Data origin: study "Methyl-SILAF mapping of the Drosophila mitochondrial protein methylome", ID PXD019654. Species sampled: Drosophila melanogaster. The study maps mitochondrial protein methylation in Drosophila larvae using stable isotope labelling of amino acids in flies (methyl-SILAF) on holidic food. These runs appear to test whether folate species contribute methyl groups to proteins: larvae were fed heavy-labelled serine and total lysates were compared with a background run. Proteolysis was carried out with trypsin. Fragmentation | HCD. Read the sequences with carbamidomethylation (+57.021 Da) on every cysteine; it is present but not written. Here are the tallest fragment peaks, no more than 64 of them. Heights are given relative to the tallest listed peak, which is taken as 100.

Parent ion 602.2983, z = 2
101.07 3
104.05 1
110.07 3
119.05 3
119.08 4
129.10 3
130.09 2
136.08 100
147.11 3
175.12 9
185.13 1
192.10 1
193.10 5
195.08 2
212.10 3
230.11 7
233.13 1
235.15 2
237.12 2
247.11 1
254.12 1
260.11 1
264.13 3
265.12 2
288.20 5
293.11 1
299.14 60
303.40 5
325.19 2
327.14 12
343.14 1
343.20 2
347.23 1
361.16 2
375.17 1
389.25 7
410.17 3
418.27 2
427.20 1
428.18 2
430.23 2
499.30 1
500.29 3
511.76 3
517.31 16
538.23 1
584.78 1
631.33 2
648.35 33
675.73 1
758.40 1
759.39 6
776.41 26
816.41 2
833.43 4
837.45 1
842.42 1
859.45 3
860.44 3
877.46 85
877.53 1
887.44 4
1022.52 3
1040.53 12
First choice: YYTQMQTIR [99%]
Chemical formula: C53H82N14O16S
Precursor mass error: +5.5 ppm
Share of listed intensity explained: 87%
Residues the ladder does not order: none
Identified fragments:
mz,ion
101.07,immonium Q
104.05,immonium M
136.08,immonium Y
175.12,y1
212.10,TQ-H2O internal
230.11,TQ internal
237.12,YT-CO internal
247.11,YT-H2O internal
260.11,QM internal
265.12,YT internal
288.20,y2
299.14,a2
325.19,QTI-H2O internal
327.14,b2
343.14,TQM-H2O internal
343.20,QTI internal
361.16,TQM internal
389.25,y3
410.17,b3-H2O
428.18,b3
430.23,y7-H2O^2+
499.30,y4-H2O
500.29,y4-NH3
511.76,y8-H2O^2+
517.31,y4
538.23,b4-H2O
631.33,y5-NH3
648.35,y5
758.40,y6-H2O
759.39,y6-NH3
776.41,y6
859.45,y7-H2O
860.44,y7-NH3
877.46,y7
1022.52,y8-H2O
1040.53,y8